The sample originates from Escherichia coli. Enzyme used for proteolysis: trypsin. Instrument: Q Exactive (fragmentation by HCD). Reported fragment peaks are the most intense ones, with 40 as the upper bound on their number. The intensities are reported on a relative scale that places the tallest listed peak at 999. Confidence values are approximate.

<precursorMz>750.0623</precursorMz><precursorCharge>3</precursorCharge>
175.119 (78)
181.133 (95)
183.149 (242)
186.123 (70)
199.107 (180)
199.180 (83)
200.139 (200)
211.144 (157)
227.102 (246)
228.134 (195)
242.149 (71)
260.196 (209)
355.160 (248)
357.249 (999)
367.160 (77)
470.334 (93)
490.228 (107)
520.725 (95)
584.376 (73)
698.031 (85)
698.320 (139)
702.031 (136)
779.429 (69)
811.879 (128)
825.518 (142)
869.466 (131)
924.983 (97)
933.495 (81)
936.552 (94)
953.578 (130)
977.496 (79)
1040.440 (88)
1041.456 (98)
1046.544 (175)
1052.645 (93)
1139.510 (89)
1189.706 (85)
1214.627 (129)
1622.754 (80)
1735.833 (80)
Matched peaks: 260.196 y(2) +LK, 357.249 y(3) +P, 470.334 y(4) +I, 584.376 y(5) +N, 825.518 y(8) +GAI, 953.578 y(9) +Q, 1052.645 y(10) +V, 1189.706 y(11) +H, 869.466 y(15)++, 933.495 y(16)++ +Q, 1046.544 y(18)++ +PE, 698.031 y(18)+++, 936.552 y(9)-NH3, 779.429 y(14)-NH3++, 924.983 y(16)-NH3++, 1041.456 b(8)-H2O, 183.149 IP-CO internal, 199.107 PE-CO internal, 200.139 VQ-CO internal, 211.144 IP internal, 227.102 PE internal, 228.134 VQ internal, 242.149 GAI internal, 355.160 PEQ internal
Interpretation: [Carbamidomethyl]-VPEQYQQEHVQGAINIPLK
Probability: 0.90
Elemental formula: C100H158N28O31
Calculated mass: 2247.1648 Da
Mass error: +0.1 ppm
Bonds covered: 11 of 18
From protein: Thiosulfate sulfurtransferase PspE (pspE, P23857)
Observed mass: 2247.165 Da
Order taken from the database: P2-E3, Y5-E8, G12-I14, L18-K19